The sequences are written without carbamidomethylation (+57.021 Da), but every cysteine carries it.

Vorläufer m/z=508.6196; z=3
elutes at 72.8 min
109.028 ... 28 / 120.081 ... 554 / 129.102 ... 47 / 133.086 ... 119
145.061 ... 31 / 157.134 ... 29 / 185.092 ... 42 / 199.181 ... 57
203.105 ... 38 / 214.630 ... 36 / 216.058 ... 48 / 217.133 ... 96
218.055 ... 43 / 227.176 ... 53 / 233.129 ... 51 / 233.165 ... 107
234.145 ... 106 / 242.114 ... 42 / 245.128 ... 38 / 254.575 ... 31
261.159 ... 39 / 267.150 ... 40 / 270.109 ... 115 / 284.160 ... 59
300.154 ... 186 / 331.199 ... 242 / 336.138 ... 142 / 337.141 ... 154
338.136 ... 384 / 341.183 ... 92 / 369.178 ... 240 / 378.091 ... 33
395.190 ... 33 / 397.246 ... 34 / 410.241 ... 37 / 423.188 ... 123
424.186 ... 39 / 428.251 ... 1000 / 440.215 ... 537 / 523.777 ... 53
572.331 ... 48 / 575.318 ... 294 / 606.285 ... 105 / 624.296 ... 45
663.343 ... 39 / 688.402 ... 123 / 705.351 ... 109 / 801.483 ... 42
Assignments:
  234.145 y2
  331.199 y3
  428.251 y4
  214.630 y4 2+
  575.318 y5
  688.402 y6
  801.483 y7
  270.109 b3
  369.178 b4
  440.215 b5
  624.296 b7
  129.102 y1-H2O
  410.241 y4-H2O
  606.285 b7-H2O
  705.351 b8-H2O
  145.061 a2
  242.114 a3
  341.183 a4
  185.092 int. PS
  199.181 int. LL-CO
  217.133 int. FP-CO
  227.176 int. LL
  233.165 int. LF-CO
  245.128 int. FP
  261.159 int. LF
  284.160 int. PSV
  397.246 int. PSVL
  120.081 imm(F)
Candidates, best first: {"GDPVAPSVLLFPPSK": "almost certain, 99%"}
PTMs: none | Theoretical neutral mass: 1522.8395 Da | Error: -1.7 ppm | Matched intensity: 72% | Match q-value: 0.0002 | Neutral mass: 1522.837 Da

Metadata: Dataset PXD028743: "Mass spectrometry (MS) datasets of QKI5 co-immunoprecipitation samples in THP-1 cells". Biological source: Homo sapiens. Experimental condition: strain: THP-1; material: nuclear lysate; treatment: IgG control immunoprecipitation. Protease for the digest: trypsin. Spectra were acquired by HCD fragmentation; the instrument was Q Exactive.